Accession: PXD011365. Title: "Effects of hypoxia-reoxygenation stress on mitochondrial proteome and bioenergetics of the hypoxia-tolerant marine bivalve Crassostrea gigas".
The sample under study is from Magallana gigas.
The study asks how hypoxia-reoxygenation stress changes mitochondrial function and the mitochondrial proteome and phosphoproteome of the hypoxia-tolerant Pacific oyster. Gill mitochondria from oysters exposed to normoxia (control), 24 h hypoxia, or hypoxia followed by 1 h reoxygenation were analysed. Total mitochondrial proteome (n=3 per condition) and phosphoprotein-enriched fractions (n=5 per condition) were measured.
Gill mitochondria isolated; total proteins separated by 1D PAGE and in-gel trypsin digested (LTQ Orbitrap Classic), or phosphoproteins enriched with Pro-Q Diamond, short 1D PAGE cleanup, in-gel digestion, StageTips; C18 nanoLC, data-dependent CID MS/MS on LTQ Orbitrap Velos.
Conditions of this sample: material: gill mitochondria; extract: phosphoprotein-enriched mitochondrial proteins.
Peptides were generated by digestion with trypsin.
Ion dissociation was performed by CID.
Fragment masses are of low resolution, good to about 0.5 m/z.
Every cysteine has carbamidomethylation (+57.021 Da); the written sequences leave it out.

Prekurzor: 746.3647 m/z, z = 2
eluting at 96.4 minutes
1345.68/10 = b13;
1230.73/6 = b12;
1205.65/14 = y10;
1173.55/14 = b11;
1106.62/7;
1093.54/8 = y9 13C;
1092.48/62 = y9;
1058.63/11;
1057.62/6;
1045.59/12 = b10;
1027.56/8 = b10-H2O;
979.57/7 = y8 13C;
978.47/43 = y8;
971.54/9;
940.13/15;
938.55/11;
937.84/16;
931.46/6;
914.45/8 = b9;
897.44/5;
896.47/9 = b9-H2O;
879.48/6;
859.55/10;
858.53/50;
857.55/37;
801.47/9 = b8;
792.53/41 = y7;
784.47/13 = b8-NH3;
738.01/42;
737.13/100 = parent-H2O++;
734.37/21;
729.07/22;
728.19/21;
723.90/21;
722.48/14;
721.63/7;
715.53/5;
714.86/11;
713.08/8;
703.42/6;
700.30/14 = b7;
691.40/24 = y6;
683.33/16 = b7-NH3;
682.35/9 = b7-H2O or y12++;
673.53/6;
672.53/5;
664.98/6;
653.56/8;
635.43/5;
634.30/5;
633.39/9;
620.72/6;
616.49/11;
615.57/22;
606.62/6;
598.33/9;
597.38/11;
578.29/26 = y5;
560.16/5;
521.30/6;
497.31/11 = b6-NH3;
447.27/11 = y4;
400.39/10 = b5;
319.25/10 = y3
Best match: GASAINWTLMQGDK
Assignment confidence: firm
Close rivals: -
Elemental formula: C64H102N18O21S; Monoisotopic mass: 1490.7188 Da; Precursor mass error: -2.6 ppm; Bonds covered: 10 of 13; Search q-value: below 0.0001; Measured neutral mass: 1490.715 Da; Order not shown by the fragments: G1-A4